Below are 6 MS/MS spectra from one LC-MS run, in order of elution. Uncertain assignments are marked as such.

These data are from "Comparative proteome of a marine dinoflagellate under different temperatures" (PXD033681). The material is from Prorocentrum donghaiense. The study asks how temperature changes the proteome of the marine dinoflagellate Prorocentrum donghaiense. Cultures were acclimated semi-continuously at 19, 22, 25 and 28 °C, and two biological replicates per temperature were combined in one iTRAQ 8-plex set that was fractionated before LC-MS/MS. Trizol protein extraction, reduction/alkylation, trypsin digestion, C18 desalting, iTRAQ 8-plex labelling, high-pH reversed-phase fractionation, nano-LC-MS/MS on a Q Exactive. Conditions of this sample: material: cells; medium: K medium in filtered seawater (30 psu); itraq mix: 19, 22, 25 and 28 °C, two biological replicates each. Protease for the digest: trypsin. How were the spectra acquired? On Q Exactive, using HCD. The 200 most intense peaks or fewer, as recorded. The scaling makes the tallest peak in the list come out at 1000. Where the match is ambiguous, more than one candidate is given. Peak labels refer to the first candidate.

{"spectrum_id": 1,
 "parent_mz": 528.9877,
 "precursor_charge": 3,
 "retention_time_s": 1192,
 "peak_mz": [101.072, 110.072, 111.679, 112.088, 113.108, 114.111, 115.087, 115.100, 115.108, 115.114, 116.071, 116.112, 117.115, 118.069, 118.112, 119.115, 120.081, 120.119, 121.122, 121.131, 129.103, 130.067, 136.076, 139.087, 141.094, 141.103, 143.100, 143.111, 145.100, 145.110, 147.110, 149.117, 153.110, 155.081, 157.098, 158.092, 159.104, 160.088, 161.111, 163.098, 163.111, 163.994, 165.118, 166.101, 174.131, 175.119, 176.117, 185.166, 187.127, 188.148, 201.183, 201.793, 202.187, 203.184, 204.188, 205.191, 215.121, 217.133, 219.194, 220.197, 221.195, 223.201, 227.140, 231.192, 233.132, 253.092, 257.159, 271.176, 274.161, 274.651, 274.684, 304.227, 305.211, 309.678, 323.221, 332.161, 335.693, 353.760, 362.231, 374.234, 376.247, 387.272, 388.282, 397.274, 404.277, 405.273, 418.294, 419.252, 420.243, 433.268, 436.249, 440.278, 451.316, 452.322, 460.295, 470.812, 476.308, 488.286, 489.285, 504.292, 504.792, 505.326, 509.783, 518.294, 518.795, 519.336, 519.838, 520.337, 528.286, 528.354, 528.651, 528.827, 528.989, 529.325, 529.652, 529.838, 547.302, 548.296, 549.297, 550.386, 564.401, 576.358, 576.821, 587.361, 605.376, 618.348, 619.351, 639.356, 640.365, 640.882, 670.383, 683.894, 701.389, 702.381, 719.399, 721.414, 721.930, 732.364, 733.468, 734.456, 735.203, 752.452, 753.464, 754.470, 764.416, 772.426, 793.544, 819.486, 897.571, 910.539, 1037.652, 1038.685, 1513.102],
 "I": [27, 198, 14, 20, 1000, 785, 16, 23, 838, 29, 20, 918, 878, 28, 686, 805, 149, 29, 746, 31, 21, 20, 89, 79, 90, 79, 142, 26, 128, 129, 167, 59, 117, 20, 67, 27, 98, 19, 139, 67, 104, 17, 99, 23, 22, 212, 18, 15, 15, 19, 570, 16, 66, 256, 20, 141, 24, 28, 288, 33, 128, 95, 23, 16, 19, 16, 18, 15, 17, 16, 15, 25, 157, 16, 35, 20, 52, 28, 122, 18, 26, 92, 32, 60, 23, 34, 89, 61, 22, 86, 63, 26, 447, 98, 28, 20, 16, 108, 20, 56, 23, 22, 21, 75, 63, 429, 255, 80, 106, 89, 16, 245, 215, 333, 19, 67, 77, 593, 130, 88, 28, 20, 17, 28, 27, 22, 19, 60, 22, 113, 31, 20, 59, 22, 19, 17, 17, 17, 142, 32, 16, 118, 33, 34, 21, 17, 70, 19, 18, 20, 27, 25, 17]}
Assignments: nothing assigned
Peptide call: unknown

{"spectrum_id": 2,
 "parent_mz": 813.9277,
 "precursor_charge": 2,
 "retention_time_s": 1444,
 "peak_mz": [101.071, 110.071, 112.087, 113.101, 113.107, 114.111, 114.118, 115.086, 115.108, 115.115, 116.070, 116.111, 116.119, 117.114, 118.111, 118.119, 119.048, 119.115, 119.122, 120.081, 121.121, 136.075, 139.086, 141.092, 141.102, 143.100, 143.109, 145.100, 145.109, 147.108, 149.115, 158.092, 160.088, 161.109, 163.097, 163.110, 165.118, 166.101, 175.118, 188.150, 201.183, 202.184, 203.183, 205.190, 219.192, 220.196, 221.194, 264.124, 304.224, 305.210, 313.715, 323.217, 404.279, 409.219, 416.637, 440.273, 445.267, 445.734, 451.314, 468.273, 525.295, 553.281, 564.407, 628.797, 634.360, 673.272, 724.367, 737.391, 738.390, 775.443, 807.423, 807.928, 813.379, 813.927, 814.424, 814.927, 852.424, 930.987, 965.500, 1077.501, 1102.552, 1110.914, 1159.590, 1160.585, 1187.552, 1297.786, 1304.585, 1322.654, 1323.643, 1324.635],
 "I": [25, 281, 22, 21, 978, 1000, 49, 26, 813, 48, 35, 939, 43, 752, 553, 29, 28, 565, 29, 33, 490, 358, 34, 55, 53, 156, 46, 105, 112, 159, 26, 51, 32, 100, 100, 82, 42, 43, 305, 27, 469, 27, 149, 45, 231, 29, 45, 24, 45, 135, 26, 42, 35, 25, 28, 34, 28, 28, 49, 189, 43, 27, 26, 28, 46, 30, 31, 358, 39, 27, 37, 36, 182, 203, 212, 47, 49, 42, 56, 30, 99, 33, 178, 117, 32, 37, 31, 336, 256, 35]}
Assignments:
y1 175.12
y3 409.22
y6 737.39
y7 852.42
y8 965.50
y9 1102.55
y10 1159.59
b1 468.27
b2 525.30
b4 775.44
b5++ 445.73
b7++ 553.28
y1-NH3 158.09
a1 440.27
a3 634.36
p++ 813.93
immonium Q 101.07
immonium H 110.07
immonium R-NH3 112.09
immonium Y 136.08
intact tag 305.21
tag reporter 113.11
tag reporter 114.11
tag reporter 114.12
tag reporter 115.11
tag reporter 115.12
tag reporter 116.11
tag reporter 116.12
tag reporter 117.11
tag reporter 118.11
tag reporter 118.12
tag reporter 119.12
tag reporter 119.12
tag reporter 121.12
y6 M+1 738.39
p++ M+1 814.42
p++ M+2 814.93
y10 M+1 1160.59
Peptide call: (+304.21)-YGHLDQSLYAR 95%
Calculated monoisotopic mass: 1625.8469 Da

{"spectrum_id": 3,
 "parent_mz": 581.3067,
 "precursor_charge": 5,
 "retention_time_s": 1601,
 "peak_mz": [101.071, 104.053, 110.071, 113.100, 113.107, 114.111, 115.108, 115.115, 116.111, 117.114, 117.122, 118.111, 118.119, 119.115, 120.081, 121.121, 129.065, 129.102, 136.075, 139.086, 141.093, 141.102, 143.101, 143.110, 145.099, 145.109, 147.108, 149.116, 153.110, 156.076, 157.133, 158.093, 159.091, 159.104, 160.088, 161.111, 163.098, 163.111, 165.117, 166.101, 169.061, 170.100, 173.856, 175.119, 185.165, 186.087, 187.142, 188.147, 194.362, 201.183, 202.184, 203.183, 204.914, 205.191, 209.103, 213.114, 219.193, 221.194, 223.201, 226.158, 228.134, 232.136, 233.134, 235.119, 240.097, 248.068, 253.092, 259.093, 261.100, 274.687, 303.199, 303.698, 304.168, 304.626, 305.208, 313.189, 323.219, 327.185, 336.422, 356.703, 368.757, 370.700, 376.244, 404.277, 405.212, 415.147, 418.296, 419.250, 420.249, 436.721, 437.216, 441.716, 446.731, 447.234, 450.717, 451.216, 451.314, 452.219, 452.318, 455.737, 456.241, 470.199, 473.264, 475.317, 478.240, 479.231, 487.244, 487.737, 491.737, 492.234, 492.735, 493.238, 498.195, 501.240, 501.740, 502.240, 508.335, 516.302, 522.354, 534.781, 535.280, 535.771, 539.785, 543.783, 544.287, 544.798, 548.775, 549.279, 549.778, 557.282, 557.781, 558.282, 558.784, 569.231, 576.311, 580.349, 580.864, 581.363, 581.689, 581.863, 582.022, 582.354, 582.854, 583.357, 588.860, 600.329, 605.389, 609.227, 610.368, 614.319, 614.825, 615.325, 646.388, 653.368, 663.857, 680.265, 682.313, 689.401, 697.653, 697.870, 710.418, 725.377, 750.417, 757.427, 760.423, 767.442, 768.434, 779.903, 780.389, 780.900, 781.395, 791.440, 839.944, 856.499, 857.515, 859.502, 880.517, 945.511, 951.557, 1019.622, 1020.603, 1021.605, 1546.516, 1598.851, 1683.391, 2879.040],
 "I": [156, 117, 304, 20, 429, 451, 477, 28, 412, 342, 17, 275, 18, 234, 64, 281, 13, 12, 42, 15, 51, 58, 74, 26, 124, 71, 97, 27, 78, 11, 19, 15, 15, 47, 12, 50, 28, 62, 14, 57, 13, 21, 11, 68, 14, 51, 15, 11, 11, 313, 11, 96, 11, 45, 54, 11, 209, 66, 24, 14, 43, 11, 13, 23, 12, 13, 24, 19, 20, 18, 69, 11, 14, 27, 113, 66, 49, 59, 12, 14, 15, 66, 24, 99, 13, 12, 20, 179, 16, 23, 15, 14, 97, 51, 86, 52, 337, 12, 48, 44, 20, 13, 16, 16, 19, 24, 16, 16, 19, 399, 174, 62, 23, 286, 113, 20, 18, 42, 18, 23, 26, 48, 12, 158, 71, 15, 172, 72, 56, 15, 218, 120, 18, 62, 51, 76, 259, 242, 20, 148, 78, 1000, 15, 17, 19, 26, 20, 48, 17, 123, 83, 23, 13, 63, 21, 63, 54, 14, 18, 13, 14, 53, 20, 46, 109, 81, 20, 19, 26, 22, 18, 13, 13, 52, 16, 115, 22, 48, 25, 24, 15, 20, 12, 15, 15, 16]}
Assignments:
y1 451.31
y1++ 226.16
y3 710.42
y4 767.44
y5 880.52
y6 951.56
b1 419.25
b2 516.30
b3 653.37
b3++ 327.19
b4++ 370.70
b5++ 450.72
b6++ 501.24
b7++ 557.78
b8++ 614.32
b9++ 663.86
y4-NH3 750.42
y12-H2O++ 779.90
y12-NH3++ 780.39
b5-H2O++ 441.72
b6-H2O++ 492.23
b7-H2O++ 548.78
immonium Q 101.07
immonium M 104.05
immonium H 110.07
intact tag 305.21
tag reporter 113.11
tag reporter 114.11
tag reporter 115.11
tag reporter 115.12
tag reporter 116.11
tag reporter 117.11
tag reporter 117.12
tag reporter 118.11
tag reporter 118.12
tag reporter 119.12
tag reporter 121.12
b1 M+1 420.25
b5++ M+1 451.22
y1 M+1 452.32
b6-H2O++ M+1 492.74
b6-H2O++ M+2 493.24
b6++ M+1 501.74
b6++ M+2 502.24
b7-H2O++ M+1 549.28
b7-H2O++ M+2 549.78
b7++ M+1 558.28
b7++ M+2 558.78
b8++ M+1 614.83
b8++ M+2 615.33
Peptide call: (+304.21)-NPHSC(+57.02)TILVQGSTDHAIGQMK(+304.21) 99%
Calculated monoisotopic mass: 2901.5051 Da

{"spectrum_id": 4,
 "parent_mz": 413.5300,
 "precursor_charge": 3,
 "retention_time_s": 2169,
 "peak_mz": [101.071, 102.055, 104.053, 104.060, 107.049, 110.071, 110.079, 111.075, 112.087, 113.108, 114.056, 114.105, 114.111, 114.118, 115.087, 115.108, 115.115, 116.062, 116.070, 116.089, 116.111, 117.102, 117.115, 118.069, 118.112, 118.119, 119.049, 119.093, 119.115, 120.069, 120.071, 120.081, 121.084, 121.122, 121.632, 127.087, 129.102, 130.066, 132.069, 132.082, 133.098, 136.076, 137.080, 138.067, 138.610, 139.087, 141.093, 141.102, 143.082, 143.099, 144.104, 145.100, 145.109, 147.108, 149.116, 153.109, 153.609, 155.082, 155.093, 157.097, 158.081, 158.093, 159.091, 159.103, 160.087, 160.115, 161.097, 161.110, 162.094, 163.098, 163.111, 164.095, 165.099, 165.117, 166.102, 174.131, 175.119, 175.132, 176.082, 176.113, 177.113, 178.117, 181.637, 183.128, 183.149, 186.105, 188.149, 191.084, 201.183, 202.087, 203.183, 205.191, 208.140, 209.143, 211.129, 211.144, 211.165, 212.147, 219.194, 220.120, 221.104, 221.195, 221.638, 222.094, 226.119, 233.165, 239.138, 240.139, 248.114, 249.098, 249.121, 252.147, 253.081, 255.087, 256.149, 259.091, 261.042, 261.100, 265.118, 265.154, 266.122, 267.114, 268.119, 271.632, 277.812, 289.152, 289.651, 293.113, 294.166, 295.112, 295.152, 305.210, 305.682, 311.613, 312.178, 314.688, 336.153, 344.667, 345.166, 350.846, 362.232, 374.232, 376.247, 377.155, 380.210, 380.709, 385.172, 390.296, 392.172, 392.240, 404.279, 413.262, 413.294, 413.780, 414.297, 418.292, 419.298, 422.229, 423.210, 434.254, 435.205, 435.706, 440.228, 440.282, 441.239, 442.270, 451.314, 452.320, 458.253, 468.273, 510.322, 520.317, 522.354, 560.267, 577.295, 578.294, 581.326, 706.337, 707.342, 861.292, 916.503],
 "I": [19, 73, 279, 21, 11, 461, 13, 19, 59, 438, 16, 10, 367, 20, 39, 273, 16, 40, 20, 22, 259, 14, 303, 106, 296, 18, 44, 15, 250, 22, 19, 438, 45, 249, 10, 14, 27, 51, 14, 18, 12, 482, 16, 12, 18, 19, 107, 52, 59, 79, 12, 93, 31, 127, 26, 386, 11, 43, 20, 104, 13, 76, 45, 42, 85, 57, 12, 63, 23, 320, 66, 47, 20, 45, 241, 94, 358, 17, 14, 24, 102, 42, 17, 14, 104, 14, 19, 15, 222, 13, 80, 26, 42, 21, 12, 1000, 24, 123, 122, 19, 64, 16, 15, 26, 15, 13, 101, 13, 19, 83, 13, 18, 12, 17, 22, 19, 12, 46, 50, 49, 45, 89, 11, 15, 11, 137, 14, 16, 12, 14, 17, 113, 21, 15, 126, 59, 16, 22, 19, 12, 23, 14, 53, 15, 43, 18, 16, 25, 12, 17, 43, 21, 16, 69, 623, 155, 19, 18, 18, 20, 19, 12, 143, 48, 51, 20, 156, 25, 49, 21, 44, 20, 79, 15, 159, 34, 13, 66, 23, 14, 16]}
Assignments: nothing assigned
Peptide call: unknown

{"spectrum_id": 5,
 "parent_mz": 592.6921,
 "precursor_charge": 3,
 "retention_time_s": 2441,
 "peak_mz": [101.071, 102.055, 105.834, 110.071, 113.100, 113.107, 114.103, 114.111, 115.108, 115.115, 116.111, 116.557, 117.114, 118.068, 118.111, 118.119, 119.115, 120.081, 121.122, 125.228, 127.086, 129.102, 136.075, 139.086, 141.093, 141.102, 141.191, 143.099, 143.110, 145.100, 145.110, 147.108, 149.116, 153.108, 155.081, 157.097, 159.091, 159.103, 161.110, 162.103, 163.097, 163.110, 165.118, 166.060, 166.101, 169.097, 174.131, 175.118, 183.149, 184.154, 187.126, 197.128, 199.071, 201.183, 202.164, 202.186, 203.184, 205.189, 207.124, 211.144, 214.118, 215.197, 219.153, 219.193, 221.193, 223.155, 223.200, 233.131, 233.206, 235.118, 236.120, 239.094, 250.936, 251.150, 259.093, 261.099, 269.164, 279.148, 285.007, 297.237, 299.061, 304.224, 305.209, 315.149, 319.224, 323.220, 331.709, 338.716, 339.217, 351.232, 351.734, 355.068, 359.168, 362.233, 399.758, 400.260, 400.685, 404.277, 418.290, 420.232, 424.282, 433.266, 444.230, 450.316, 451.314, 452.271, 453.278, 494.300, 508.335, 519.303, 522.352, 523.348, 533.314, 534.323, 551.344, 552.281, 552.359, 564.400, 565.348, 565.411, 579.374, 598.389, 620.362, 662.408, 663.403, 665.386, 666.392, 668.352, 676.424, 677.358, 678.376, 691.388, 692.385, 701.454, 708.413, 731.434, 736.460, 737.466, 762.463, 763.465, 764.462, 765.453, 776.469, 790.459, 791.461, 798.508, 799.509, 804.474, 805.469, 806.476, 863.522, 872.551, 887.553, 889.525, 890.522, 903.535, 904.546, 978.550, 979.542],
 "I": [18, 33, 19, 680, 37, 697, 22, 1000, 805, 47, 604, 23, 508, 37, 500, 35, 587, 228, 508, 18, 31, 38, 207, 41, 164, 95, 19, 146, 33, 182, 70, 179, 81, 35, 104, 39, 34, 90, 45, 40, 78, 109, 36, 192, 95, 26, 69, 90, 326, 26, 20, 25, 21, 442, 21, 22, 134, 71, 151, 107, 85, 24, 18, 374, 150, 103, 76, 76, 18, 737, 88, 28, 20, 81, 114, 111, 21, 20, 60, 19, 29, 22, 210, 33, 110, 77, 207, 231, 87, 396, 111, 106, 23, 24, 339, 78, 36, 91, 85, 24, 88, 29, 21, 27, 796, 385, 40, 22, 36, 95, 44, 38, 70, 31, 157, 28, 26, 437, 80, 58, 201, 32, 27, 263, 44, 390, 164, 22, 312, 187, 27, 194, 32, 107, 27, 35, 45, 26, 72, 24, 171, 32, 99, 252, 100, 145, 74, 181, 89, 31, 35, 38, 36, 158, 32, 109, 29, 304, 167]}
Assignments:
y1 451.31
y2 564.40
y3 701.45
y3++ 351.23
y4 798.51
y4++ 399.76
b2 551.34
b3 665.39
b4 764.46
b5 863.52
b6 978.55
a1 424.28
a2 523.35
a4 736.46
immonium H 110.07
intact tag 305.21
tag reporter 113.11
tag reporter 114.10
tag reporter 114.11
tag reporter 115.11
tag reporter 115.12
tag reporter 116.11
tag reporter 117.11
tag reporter 118.11
tag reporter 118.12
tag reporter 119.12
tag reporter 121.12
y3++ M+1 351.73
y4++ M+1 400.26
b3 M+1 666.39
a4 M+1 737.47
y4 M+1 799.51
Peptide call: (+304.21)-FVNVVDPHIK(+304.21) 98%
Calculated monoisotopic mass: 1775.0555 Da

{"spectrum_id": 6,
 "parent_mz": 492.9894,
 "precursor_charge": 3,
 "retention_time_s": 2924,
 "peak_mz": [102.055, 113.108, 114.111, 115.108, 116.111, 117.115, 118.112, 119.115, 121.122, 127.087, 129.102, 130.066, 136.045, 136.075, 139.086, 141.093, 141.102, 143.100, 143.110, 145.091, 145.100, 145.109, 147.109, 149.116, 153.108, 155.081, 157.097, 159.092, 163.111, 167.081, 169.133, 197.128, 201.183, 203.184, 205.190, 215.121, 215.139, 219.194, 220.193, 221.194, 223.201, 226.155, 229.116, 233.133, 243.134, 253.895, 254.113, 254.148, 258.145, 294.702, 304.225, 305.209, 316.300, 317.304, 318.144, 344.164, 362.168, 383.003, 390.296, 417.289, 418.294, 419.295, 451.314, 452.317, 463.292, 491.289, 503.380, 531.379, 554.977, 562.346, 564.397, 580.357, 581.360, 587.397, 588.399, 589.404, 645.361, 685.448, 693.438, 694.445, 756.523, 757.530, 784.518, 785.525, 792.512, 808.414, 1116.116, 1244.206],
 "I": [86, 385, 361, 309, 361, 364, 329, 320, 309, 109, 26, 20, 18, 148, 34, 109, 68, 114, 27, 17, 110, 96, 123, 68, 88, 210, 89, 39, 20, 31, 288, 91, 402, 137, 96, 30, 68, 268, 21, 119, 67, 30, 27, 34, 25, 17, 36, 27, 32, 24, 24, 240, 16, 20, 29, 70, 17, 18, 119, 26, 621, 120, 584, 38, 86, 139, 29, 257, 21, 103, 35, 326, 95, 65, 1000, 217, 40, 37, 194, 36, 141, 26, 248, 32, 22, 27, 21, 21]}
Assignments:
y1 451.31
y2 580.36
y3 693.44
y4 792.51
b1 418.29
b2 531.38
b3 588.40
b4 685.45
b5 784.52
y2-H2O 562.35
a1 390.30
a2 503.38
a5 756.52
internal-GP-CO 127.09
internal-GP 155.08
internal-PV-CO 169.13
internal-PV 197.13
internal-LE-CO 215.14
internal-LE 243.13
internal-GPV 254.15
immonium E 102.06
intact tag 305.21
tag reporter 113.11
tag reporter 114.11
tag reporter 115.11
tag reporter 116.11
tag reporter 117.12
tag reporter 118.11
tag reporter 119.12
tag reporter 121.12
b1 M+1 419.30
y1 M+1 452.32
y2 M+1 581.36
b3 M+1 589.40
y3 M+1 694.45
a5 M+1 757.53
b5 M+1 785.53
Peptide call: (+304.21)-LLGPVLEK(+304.21) 98%
Calculated monoisotopic mass: 1475.9537 Da